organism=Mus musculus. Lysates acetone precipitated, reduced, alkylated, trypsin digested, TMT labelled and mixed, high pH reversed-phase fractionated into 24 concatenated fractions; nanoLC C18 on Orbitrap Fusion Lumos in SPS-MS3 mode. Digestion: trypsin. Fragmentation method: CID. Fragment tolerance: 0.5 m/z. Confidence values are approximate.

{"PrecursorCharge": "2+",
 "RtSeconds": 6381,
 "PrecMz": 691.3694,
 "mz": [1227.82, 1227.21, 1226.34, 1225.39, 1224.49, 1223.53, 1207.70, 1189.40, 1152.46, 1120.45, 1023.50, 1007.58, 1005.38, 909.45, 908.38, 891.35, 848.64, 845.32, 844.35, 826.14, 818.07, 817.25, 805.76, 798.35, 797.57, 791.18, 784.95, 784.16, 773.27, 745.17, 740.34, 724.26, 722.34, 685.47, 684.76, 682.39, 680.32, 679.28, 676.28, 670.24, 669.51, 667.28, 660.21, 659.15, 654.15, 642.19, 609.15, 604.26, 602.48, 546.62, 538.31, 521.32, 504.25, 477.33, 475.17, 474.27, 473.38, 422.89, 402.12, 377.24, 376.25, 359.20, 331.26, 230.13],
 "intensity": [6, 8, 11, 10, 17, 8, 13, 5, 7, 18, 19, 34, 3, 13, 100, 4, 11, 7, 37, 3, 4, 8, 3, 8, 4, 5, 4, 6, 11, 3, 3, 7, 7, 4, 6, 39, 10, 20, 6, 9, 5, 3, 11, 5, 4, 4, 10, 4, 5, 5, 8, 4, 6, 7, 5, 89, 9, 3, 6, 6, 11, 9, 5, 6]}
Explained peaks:
538.31 → y4
609.15 → y5
722.34 → y6
908.38 → y7
1023.50 → y8
359.20 → b1
474.27 → b2
660.21 → b3
773.27 → b4
844.35 → b5
1007.58 → b6
1120.45 → b7
1207.70 → b8
521.32 → y4-NH3
891.35 → y7-NH3
1005.38 → y8-H2O
642.19 → b3-H2O
1189.40 → b8-H2O
331.26 → a1
682.39 → prec-H2O^2
475.17 → b2 iso1
845.32 → b5 iso1
909.45 → y7 iso1
Top candidate: [TMT6plex]-EDWIAYISR [0.99]
Mods: a TMT 6/10/11-plex tag on the N-terminus
Calculated mass: 1380.7241 Da
Mass error: +0.1 ppm
Bond coverage: 8 of 8
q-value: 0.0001
Neutral mass: 1380.724 Da
Order taken from the database: none